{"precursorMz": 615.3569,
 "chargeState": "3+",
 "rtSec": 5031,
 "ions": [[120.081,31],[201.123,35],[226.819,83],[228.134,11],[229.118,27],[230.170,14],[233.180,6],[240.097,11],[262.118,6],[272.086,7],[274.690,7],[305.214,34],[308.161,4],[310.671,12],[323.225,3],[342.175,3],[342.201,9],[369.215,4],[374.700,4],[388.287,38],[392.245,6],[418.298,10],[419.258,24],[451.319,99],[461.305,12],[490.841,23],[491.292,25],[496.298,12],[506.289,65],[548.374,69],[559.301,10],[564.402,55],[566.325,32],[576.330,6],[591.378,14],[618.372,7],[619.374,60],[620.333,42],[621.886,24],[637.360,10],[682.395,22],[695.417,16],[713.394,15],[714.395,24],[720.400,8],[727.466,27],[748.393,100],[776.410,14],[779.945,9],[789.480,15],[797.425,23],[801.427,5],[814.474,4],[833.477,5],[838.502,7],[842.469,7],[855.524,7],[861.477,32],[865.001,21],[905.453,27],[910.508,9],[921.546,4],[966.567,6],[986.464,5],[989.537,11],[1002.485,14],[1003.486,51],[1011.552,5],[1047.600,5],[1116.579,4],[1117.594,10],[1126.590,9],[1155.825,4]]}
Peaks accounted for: 305.214 tag ion, 451.319 y1, 491.292 b1, 564.402 y2, 620.333 b2, 720.400 a3, 727.466 y3, 748.393 b3, 833.477 a4, 838.502 y4-NH3, 855.524 y4, 861.477 b4, 989.537 b5, 1117.594 b6
Leading candidate: (tmtpro)-WEQIQQYLK(tmtpro) (99%)
Chemical formula: C74[13C]14H136N16[15N]4O22 | Calculated monoisotopic mass: 1843.0489 Da | Matched intensity: 31% | Organism: Bdellovibrio bacteriovorus

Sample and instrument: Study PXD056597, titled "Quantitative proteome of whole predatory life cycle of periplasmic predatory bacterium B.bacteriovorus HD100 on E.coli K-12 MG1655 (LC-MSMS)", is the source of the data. Material from Bdellovibrio bacteriovorus HD100 was analysed. Recorded for this sample: strain: HD100 and K-12 MG1655; material: cell pellet; genotype: wild type; medium: Ca/HEPES buffer. Digestion of the proteins employed trypsin. The measurements were made on Orbitrap Fusion Lumos.